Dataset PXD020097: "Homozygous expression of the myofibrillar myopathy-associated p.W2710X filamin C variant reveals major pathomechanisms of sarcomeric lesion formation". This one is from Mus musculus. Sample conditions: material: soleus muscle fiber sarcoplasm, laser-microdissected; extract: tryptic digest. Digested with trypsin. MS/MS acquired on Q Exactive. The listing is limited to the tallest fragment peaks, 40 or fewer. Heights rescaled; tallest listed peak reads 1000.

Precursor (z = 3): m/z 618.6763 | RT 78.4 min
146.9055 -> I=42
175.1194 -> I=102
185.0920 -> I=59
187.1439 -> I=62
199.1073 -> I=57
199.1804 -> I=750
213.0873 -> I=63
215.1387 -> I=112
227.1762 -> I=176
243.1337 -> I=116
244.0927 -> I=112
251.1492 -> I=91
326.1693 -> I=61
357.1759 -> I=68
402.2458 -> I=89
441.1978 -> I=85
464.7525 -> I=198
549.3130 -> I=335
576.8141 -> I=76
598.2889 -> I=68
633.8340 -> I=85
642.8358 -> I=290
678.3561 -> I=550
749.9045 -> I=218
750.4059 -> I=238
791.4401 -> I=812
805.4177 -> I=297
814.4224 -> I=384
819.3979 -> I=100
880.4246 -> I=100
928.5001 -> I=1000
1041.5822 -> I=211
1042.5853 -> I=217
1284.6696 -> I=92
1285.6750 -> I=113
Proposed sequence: LLETIDQLHLEFAK[+27.9949]R
Certainty: 85%
Next best: other 15%
Modified residues: formylation on K14
Calculated monoisotopic mass: 1853.0047 Da
Error: +1.3 ppm
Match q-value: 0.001
Taxon: Mus musculus
Precursor neutral mass: 1853.007 Da
Fragment annotation: 175.12 -> y1 | 402.25 -> y3 | 549.31 -> y4 | 678.36 -> y5 | 791.44 -> y6 | 928.50 -> y7 | 464.75 -> y7++ | 1041.58 -> y8 | 1284.67 -> y10 | 642.84 -> y10++ | 749.90 -> y12++ | 814.42 -> y13++ | 227.18 -> b2 | 576.81 -> y9-NH3++ | 633.83 -> y10-H2O++ | 805.42 -> y13-H2O++ | 199.18 -> a2 | 187.14 -> int(TI-CO) | 215.14 -> int(TI) | 243.13 -> int(LE) | 244.09 -> int(DQ) | 251.15 -> int(LH) | 357.18 -> int(IDQ) | 750.41 -> y12++ isotope | 1042.59 -> y8 isotope | 1285.68 -> y10 isotope